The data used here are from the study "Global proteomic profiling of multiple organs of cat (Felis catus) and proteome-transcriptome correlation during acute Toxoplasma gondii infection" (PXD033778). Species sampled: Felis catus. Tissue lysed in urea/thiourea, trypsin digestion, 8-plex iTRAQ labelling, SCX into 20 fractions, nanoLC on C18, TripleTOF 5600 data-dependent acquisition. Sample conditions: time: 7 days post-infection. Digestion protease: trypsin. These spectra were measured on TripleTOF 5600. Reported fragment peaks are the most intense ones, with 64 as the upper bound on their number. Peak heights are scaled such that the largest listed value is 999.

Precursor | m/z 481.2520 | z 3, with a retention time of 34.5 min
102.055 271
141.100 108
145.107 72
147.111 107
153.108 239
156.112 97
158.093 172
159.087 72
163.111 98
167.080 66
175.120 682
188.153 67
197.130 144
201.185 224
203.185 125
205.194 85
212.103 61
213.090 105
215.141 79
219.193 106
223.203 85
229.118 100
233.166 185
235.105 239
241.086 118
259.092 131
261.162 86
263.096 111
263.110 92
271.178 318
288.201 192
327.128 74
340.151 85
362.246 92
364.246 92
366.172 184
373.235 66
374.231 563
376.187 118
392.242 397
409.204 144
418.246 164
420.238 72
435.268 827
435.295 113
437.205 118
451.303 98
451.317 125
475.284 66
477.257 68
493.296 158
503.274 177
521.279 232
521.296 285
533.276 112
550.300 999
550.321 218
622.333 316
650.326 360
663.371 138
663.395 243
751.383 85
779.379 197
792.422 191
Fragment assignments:
102.055 → immonium E
158.093 → y1-NH3
175.120 → y1
229.118 → int. ID
259.092 → int. EE
271.178 → y2-NH3
288.201 → y2
364.246 → a1
376.187 → int. IDF
392.242 → b1
418.246 → y3-NH3
435.268 → y3
493.296 → a2
503.274 → b2-H2O
521.279 → b2
533.276 → y4-NH3
550.300 → y4
622.333 → a3
650.326 → b3
663.371 → y5
779.379 → b4
792.422 → y6
Sequences that fit:
1. (itraq8)-SEEEIDFLR (prob. 0.99)
Mods: an iTRAQ 8-plex tag on the N-terminus | Calculated monoisotopic mass: 1440.7403 Da | Precursor mass error: -4.3 ppm | Share of listed intensity explained: 54% | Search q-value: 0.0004 | Source protein: Eukaryotic translation initiation factor 3 subunit L (EIF3L, A0ABI8A5A2) | Residues: 273-281 | Taxon: Felis catus | Neutral mass: 1440.734 Da | Residues whose order the peaks leave open: none